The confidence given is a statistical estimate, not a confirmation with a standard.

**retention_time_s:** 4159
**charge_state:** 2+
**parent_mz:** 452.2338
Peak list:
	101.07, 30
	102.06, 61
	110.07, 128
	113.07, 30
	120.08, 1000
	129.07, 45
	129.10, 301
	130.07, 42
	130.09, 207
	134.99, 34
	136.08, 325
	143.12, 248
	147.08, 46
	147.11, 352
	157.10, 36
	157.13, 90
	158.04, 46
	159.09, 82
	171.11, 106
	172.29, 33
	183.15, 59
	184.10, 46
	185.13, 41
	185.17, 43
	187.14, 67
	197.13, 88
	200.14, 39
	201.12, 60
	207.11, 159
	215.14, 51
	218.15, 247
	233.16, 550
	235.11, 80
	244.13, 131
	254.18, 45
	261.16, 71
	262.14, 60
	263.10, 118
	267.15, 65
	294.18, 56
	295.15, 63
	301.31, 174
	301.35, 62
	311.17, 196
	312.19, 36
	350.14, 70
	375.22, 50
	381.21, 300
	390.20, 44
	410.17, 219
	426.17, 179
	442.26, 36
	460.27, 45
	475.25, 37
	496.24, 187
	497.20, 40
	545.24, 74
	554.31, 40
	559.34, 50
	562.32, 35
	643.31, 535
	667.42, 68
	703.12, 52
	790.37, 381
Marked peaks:
147.11 y1
218.15 y2
381.21 y3
496.24 y4
643.31 y5
790.37 y6
261.16 b2
129.10 y1-H2O
130.09 y1-NH3
200.14 y2-H2O
201.12 y2-NH3
233.16 a2
207.11 int. YA-CO
235.11 int. YA
263.10 int. FD
267.15 int. FF-CO
295.15 int. FF
350.14 int. DYA
410.17 int. FFD
426.17 int. FDY
497.20 int. FDYA
120.08 immonium F
136.08 immonium Y
Best hit: IFFDYAK
Conf.: 99%
PTMs: none | Calculated monoisotopic mass: 902.4538 Da | Mass error: -0.8 ppm | Intensity explained: 67% | Backbone bonds with an ion: 6 of 6 | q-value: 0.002 | Protein match: V-type proton ATPase subunit H (Atp6v1h, Q8BVE3) | Location: 110-116 | Organism: Mus musculus | Neutral mass: 902.453 Da | Cleavage: one end was not made by the enzyme | Residues the ladder does not order: none

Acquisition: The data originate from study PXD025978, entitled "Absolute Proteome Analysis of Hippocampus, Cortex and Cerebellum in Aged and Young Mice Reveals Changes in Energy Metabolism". The sample derives from Mus musculus. Experimental condition: strain: C57BL/10J; extract: SDS lysate, MED FASP LysC and trypsin digest. Protein digestion was performed with trypsin. Instrument: Q Exactive HF; fragmentation: HCD.